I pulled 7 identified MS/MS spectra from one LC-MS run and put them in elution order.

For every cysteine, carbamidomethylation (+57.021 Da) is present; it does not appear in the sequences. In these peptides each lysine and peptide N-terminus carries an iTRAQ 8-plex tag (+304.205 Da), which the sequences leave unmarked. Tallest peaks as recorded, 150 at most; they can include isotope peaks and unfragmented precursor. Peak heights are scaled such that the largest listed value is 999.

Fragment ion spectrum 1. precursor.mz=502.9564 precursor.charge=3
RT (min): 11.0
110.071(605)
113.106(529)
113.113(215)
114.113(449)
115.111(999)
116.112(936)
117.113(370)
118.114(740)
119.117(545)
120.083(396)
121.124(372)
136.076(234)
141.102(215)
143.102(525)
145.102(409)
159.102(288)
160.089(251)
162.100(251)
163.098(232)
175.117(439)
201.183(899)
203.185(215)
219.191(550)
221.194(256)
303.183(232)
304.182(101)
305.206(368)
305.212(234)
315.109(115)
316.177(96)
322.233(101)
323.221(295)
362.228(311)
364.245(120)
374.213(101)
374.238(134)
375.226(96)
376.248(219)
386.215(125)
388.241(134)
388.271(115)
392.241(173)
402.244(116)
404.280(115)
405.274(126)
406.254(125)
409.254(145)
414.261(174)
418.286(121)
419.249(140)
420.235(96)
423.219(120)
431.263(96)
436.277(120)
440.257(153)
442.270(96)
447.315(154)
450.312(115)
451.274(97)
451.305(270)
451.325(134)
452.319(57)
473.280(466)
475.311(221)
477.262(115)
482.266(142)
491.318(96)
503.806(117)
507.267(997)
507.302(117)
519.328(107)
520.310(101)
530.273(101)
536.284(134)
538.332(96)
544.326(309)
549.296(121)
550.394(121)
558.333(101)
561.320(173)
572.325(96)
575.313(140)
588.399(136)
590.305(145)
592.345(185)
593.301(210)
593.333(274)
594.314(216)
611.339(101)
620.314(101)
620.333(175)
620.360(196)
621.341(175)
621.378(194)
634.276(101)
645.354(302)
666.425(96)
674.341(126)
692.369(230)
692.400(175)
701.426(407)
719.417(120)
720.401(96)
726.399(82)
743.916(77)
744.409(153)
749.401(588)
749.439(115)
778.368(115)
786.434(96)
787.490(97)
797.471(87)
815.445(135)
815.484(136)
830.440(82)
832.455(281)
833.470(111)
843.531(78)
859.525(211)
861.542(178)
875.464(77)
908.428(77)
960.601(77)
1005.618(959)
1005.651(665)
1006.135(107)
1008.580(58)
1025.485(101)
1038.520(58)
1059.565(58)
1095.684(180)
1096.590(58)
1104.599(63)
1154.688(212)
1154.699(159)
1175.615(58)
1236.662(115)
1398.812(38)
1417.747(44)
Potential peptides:
1. GSSGVGLTAAVQR [fairly confident, 90%]
Calculated mass: 1505.8469 Da
Share of listed intensity explained: 28%
Bond coverage: 9 of 12
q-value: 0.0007
Precursor neutral mass: 1505.847 Da
Order taken from the database: S2-V5
Explained peaks: reporter (115.111); reporter (116.112); reporter (118.114); b6 (749.401); reporter (119.117); reporter (113.106); y4 (473.280); reporter (114.113); y1 (175.117); reporter (117.113); b1 (362.228); y5 (544.326); y6 (645.354); tag ion (305.212); y2 (303.183); reporter (113.113); b5 (692.400); b4-H2O (575.313); y8 (815.484); y3 (402.244); y8-H2O (797.471)

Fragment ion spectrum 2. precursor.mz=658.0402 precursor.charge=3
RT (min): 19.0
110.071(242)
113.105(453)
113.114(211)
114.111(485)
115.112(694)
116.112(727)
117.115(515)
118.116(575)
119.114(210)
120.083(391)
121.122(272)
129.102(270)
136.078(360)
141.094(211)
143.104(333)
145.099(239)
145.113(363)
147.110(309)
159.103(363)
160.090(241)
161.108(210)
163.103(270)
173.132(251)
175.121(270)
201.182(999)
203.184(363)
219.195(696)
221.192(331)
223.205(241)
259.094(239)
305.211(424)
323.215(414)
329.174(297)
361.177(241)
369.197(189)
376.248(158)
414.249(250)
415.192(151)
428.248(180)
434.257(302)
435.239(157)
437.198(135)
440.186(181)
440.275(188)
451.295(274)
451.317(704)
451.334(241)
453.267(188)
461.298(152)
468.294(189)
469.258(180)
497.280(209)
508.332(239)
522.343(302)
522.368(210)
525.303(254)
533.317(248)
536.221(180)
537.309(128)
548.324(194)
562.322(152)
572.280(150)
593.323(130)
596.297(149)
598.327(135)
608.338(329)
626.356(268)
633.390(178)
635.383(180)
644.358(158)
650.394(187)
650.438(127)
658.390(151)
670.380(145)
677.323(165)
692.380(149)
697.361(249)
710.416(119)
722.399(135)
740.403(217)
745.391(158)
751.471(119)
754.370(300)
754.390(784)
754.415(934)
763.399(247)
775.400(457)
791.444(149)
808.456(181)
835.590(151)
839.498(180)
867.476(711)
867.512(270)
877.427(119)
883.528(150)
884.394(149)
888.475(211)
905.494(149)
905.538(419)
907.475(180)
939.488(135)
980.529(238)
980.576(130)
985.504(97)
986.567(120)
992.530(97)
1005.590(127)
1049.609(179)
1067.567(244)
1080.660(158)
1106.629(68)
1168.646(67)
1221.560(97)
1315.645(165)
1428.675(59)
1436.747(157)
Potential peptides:
1. YGTAGLLSPGTQAK [confident, 99%]
Calculated mass: 1971.1250 Da
Share of listed intensity explained: 32%
Bond coverage: 9 of 13
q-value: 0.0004
Precursor neutral mass: 1971.099 Da
Order taken from the database: Y1-G2, A4-G5, P9-G10, T11-Q12
Explained peaks: b5 (754.415); reporter (116.112); b6 (867.476); y1 (451.317); reporter (115.112); reporter (118.116); reporter (117.115); reporter (114.111); reporter (113.105); y6 (905.538); Y immonium (136.078); b3-H2O (608.338); reporter (121.122); b3 (626.356); b2 (525.303); reporter (113.114); reporter (119.114); y2 (522.368); a1 (440.275); y6++ (453.267); a6 (839.498); b8-H2O (1049.609); y3-NH3 (633.390); y5-NH3 (791.444); b7 (980.576); y4 (751.471)

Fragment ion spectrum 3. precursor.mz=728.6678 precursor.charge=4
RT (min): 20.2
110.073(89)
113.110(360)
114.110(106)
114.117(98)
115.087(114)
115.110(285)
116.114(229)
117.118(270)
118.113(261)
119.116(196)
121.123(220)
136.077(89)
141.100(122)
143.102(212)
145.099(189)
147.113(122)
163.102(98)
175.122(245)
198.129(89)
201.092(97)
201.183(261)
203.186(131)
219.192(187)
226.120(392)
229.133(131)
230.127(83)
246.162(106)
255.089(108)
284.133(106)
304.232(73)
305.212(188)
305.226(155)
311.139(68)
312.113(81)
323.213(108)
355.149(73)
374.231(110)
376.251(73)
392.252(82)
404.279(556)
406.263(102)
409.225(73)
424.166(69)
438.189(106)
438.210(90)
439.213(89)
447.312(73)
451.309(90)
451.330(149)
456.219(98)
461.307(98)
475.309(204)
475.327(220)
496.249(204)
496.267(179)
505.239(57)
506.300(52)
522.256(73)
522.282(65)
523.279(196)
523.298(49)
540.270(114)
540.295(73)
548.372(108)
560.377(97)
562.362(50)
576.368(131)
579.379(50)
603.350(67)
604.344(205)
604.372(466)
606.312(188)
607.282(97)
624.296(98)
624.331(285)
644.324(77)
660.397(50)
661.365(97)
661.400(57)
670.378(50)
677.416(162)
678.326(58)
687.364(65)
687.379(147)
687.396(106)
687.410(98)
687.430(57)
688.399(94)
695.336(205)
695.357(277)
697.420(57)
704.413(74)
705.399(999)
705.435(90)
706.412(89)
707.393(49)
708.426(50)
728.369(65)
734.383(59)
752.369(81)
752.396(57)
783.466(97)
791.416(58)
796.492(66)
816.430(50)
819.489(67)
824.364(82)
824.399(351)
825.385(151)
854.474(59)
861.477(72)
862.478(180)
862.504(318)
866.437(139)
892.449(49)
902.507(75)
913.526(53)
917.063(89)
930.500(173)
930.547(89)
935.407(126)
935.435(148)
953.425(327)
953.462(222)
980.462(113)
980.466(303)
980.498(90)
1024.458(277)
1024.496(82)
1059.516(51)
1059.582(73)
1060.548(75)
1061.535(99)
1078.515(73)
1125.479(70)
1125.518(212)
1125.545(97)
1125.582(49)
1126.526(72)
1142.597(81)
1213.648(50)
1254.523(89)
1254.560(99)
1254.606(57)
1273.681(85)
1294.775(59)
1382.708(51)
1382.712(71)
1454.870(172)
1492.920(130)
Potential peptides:
1. SMTQNNVGALVVVKPGEQK [fairly confident, 90%]
Calculated mass: 2910.6729 Da
Share of listed intensity explained: 22%
Bond coverage: 15 of 18
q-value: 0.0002
Precursor neutral mass: 2910.642 Da
Order taken from the database: G8-L10, P15-G16
Explained peaks: reporter (113.110); y5 (862.504); b6 (980.466); reporter (115.110); b3 (624.331); reporter (117.118); reporter (118.113); reporter (116.114); reporter (119.116); b2 (523.279); tag ion (305.212); b3-H2O (606.312); b5 (866.437); y8 (1492.920); reporter (114.110); b7-H2O (1061.535); reporter (114.117); y1 (451.309); y12++ (917.063); b1 (392.252); y9++ (796.492); b4-H2O (734.383); y6 (1294.775); b4 (752.396); y7++ (697.420); y2 (579.379); y3 (708.426)
Apparently also in the isolation window: VAETPQETAEEAQSYAR [z=3] - y4 (496.249); y8 (953.425); y9 (1024.458); y10 (1125.518); y11 (1254.560)

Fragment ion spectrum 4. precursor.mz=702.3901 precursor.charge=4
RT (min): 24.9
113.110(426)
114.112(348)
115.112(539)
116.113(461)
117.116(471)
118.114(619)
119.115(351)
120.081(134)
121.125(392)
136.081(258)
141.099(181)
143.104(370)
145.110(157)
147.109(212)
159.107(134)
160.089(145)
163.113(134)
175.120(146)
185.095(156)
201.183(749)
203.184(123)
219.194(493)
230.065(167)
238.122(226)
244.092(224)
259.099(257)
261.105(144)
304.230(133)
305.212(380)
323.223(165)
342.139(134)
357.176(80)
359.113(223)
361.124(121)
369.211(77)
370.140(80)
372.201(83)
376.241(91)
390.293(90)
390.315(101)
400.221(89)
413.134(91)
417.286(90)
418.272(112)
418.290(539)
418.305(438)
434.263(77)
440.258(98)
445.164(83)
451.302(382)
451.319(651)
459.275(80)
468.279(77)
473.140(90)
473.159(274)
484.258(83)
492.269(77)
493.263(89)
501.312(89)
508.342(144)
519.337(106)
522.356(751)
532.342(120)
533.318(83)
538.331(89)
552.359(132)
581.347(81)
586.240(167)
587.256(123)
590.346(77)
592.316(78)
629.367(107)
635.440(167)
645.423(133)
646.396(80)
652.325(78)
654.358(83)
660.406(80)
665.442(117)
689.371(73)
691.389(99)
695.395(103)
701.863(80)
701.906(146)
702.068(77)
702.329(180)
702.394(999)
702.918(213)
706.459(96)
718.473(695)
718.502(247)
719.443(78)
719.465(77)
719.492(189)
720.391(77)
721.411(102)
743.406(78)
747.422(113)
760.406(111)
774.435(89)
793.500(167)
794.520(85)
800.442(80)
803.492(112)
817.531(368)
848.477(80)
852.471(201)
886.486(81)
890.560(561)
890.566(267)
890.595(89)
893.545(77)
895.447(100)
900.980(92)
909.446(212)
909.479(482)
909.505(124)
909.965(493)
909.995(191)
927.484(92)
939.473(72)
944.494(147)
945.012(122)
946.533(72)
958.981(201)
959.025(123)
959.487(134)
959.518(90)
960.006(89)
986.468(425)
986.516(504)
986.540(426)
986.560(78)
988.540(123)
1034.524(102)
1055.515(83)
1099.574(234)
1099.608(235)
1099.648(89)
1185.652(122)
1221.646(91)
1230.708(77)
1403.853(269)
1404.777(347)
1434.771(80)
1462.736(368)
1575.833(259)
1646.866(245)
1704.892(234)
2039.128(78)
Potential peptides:
1. IGDDAYGRPVGGIAGNVPSALAK [confident, 99%]
Calculated mass: 2805.5599 Da
Share of listed intensity explained: 33%
Bond coverage: 13 of 22
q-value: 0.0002
Precursor neutral mass: 2805.531 Da
Order taken from the database: G2-D3, D4-Y6, G7-G12, S19-A20
Explained peaks: precursor++++ (702.394); y2 (522.356); y1 (451.319); reporter (118.114); y6 (890.560); b1 (418.290); reporter (115.112); b16++ (909.479); reporter (117.116); reporter (116.113); reporter (113.110); tag ion (305.212); b12 (1462.736); reporter (119.115); reporter (114.112); b13 (1575.833); b14 (1646.866); b15++ (852.471); y3 (635.440); y5 (793.500); b17++ (959.025); y13-NH3++ (721.411); b16-NH3++ (900.980); a12 (1434.771); PSAL internal (369.211); b3 (590.346); b6 (939.473)

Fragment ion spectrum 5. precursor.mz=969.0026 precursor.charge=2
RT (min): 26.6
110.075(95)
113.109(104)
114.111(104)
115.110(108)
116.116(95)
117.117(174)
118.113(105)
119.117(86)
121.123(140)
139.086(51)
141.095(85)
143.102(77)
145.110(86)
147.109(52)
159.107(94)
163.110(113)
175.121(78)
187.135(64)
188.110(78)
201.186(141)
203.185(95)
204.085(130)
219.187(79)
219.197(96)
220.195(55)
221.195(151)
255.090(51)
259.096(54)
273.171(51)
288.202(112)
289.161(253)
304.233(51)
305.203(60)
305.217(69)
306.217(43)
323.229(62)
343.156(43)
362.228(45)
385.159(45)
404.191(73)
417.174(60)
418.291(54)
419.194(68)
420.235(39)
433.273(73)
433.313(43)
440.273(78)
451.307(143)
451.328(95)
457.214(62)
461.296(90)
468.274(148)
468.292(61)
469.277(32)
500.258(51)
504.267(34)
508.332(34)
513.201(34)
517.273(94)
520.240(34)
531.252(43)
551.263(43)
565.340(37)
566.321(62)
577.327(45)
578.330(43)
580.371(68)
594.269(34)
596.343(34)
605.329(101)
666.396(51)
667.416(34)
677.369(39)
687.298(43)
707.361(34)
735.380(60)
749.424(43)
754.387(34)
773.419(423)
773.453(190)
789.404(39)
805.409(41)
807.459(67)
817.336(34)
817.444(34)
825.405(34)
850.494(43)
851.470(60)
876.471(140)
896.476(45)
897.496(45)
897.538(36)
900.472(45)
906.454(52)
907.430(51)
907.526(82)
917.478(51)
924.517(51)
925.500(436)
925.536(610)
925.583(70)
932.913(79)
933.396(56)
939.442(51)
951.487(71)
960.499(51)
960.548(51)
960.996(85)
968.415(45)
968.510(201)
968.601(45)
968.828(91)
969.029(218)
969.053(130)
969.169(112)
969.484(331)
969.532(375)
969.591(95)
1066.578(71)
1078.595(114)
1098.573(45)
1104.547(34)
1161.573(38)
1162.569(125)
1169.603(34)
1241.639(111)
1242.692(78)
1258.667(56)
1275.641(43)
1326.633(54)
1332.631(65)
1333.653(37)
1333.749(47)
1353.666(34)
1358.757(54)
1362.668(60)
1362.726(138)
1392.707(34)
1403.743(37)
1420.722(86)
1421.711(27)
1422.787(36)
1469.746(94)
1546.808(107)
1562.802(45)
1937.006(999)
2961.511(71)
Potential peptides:
1. YHGLGNDFVLIDNR [fairly confident, 90%]
Calculated mass: 1936.0110 Da
Share of listed intensity explained: 24%
Bond coverage: 7 of 13
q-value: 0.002
Precursor neutral mass: 1935.991 Da
Order taken from the database: G3-L4, G5-L10
Explained peaks: precursor (1937.006); y2 (289.161); reporter (117.117); b1 (468.274); y10 (1162.569); reporter (115.110); reporter (118.113); reporter (113.109); reporter (114.111); b2 (605.329); reporter (116.116); y4 (517.273); y13 (1469.746); reporter (119.117); precursor-NH3++ iso1 (960.996); y1 (175.121); a1 (440.273); y3 (404.191); y13++ (735.380); y11-NH3 (1258.667); precursor-NH3++ (960.499); b10-NH3 (1403.743); b1 iso1 (469.277)

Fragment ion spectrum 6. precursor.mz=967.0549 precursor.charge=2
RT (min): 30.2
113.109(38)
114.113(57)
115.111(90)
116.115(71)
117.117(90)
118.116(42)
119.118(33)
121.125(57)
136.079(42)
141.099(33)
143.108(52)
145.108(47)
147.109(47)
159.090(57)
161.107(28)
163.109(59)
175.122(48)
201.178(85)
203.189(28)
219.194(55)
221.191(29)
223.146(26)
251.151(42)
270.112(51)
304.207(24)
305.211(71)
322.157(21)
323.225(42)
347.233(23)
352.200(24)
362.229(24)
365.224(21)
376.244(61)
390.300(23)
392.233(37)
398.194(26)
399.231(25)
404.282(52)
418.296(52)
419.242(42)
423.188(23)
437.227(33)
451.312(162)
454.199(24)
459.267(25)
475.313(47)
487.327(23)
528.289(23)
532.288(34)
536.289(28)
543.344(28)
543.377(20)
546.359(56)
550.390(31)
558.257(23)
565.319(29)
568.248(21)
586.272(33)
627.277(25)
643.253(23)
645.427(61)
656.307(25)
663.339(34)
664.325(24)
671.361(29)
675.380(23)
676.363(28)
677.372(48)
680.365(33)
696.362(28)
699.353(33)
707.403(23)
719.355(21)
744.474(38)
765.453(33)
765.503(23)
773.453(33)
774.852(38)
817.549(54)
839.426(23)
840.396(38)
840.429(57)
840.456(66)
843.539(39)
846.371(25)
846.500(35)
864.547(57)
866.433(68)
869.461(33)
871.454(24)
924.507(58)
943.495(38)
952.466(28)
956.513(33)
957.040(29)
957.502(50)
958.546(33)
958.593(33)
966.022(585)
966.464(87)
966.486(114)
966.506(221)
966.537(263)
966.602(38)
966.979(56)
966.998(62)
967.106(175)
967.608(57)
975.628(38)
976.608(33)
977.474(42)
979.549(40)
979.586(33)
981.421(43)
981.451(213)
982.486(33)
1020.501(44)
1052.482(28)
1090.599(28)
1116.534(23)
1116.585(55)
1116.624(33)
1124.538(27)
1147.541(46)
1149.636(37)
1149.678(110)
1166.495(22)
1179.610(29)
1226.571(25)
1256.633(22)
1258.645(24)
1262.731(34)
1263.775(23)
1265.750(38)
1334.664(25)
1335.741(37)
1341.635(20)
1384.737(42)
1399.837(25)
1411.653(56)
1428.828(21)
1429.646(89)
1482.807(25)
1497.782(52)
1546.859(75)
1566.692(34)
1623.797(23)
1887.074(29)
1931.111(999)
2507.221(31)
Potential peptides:
1. VTYGDIYPLGVK [fairly confident, 90%]
Calculated mass: 1932.1182 Da
Share of listed intensity explained: 13%
Bond coverage: 7 of 11
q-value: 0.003
Precursor neutral mass: 1932.095 Da
Order taken from the database: G4-D5, I6-Y7, P8-G10
Explained peaks: y1 (451.312); reporter (115.111); reporter (117.117); reporter (116.115); tag ion (305.211); reporter (114.113); b5 (840.429); b7 (1116.585); y5 (817.549); b1 (404.282); Y immonium (136.079); reporter (118.116); y9 (1265.750); reporter (113.109); reporter (119.118); precursor-NH3++ (958.546); y2 (550.390); b11 (1482.807); b2-H2O (487.327); b4-H2O (707.403); y10 (1428.828)

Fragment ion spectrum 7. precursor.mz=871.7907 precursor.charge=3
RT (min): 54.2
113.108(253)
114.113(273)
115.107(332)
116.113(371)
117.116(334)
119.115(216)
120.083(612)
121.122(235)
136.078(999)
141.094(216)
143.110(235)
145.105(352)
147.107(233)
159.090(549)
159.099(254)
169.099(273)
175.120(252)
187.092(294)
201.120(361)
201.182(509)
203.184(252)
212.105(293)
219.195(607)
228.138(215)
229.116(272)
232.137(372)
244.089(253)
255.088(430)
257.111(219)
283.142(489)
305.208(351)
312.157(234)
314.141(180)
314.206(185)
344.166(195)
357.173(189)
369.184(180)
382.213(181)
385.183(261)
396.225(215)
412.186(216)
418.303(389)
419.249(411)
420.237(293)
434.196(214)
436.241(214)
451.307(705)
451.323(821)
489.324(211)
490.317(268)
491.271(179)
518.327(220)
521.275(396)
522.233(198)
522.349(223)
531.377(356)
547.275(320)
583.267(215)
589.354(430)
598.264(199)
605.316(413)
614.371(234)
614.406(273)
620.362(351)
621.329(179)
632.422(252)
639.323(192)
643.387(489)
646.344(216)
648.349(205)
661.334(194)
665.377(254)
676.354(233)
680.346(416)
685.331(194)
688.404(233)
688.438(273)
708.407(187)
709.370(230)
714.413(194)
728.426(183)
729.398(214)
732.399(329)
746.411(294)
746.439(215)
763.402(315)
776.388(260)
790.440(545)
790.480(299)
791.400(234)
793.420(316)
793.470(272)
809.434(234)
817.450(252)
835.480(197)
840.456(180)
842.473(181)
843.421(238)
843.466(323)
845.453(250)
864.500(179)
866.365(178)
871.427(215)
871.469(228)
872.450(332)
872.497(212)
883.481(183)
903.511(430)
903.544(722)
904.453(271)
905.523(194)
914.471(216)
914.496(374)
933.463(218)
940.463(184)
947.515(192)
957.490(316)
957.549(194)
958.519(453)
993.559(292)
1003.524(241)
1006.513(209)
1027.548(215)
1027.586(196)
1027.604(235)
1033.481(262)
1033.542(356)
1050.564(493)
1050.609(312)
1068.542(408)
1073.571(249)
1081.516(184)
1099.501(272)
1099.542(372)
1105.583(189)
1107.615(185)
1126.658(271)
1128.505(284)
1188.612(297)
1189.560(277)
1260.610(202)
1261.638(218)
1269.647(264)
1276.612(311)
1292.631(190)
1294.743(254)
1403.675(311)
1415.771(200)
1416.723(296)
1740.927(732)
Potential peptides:
1. LAAGEPDFDTPAPIAEAGINAIR [fairly confident, 90%]
Calculated mass: 2612.3753 Da
Share of listed intensity explained: 13%
Bond coverage: 9 of 22
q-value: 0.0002
Precursor neutral mass: 2612.350 Da
Order taken from the database: A2-E5, P6-D7, D9-P13, E16-A17, G18-I22
Explained peaks: y6 (643.387); b7 (958.519); b1 (418.303); y9 (914.496); reporter (116.113); reporter (117.116); reporter (115.107); y8 (843.466); y15-NH3++ (746.411); reporter (114.113); reporter (113.108); y1 (175.120); y10 (1027.604); reporter (121.122); y14-H2O++ (688.404); reporter (119.115); b5 (746.439); b8 (1105.583); y11-NH3 (1107.615); b5-H2O (728.426)

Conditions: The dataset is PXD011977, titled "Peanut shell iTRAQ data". The biological material was derived from Arachis hypogaea. Proteomic identification and quantitation of peanut shells under different treatment conditions. Samples were iTRAQ-labelled, pooled into two multiplexed sets, and each set was separated into high-pH reversed-phase fractions analysed by LC-MS/MS. The sample: run type: fraction series; material: shell; extract: high-pH reversed-phase peptide fraction; itraq channels: mixed treatment conditions. Digest: trypsin. Instrument of acquisition: TripleTOF 5600.